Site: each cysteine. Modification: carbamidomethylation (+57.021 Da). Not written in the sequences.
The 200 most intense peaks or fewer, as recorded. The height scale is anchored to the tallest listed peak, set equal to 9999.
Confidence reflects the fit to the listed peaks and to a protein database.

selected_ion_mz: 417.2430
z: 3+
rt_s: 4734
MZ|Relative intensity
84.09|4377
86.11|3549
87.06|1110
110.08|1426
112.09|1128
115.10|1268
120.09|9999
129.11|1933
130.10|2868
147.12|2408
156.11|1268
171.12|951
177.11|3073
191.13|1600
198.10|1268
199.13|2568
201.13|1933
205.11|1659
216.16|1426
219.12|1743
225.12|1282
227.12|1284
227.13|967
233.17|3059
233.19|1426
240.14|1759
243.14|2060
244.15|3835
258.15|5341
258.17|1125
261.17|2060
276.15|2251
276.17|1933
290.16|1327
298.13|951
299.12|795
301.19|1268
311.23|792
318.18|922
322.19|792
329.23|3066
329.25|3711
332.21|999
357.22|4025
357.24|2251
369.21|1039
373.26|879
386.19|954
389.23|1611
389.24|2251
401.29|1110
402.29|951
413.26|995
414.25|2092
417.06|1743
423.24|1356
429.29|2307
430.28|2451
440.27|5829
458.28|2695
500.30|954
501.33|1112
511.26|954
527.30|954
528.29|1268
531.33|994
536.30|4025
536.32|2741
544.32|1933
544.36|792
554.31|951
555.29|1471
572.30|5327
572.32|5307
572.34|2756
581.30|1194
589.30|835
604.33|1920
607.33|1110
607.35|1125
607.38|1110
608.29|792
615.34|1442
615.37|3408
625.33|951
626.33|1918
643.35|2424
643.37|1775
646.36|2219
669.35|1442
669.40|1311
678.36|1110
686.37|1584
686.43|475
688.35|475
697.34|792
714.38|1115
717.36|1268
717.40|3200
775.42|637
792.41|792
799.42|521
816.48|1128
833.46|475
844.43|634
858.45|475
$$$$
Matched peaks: y2 at 276.15, y3 at 389.24, y4 at 536.30, y5 at 607.35, y7 at 792.41, b3 at 357.22, b4 at 458.28, b5 at 572.32, b6 at 643.35, b7 at 714.38, b4-H2O at 440.27, b5-H2O at 554.31, b5-NH3 at 555.29, b6-H2O at 625.33, b6-NH3 at 626.33, b8-NH3 at 844.43, a3 at 329.23, a4 at 430.28, a5 at 544.32
Best candidate: RSLTNAAFLEK
Reliability: high
Modifications: none | Elemental formula: C55H92N16O17 | Precursor error: +19.6 ppm | Explained intensity: 23% | Bonds covered: 7 of 10 | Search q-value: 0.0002 | Species: Helicobacter pylori | Precursor neutral mass: 1248.707 Da | Residues whose order the peaks leave open: R1-L3, E10-K11

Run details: The sample: organism: Helicobacter pylori. Protease: trypsin.